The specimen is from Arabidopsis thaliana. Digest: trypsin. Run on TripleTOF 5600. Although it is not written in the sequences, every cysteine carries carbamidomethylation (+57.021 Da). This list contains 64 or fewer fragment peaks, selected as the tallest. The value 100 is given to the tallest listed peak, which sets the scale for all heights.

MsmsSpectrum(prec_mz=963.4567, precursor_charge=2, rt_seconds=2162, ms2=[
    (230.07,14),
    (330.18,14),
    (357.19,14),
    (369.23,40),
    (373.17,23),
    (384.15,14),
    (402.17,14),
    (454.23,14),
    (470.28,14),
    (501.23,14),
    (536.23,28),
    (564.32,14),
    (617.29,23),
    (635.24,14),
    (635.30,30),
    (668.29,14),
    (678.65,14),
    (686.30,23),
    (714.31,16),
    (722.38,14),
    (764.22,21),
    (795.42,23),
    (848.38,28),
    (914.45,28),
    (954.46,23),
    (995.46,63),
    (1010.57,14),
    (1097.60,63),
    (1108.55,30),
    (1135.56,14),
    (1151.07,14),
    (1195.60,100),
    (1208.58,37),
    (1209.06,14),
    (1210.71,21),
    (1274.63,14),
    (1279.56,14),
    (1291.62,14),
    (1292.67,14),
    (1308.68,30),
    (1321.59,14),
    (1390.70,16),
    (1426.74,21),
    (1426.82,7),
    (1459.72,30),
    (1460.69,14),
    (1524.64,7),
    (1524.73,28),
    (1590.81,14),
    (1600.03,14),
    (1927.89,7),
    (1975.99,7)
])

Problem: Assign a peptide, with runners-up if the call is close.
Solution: NDTASEISLFNVVS[+79.9663]PPR
Estimated confidence: very strong

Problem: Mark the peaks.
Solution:
369.23 y(3)
536.23 y(4)
635.30 y(5)
995.46 y(8)
1108.55 y(9)
1195.60 y(10)
1308.68 y(11)
1524.73 y(13)
230.07 b(2)
402.17 b(4)
1291.62 b(12)
1390.70 b(13)
617.29 y(5)-H2O
1010.57 y(9)-H3PO4
1097.60 y(10)-H3PO4
1210.71 y(11)-H3PO4
384.15 b(4)-H2O
714.31 b(7)-NH3
1459.72 b(14)-H3PO4
914.45 p-H3PO4^2+
954.46 p-H2O^2+

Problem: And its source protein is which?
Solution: Phospholipase-like protein (PEARLI 4) family protein (AXX17_At2g11980, A0A178VYY8), residues 159 to 175 (shared; other genes: 4).

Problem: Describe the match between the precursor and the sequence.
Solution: Error +2.9 ppm vs. calculated m/z 963.4539.

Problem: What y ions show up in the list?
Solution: y3, y4, y5, y8, y9, y10, y11 and y13.

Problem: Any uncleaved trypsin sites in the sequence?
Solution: None were missed.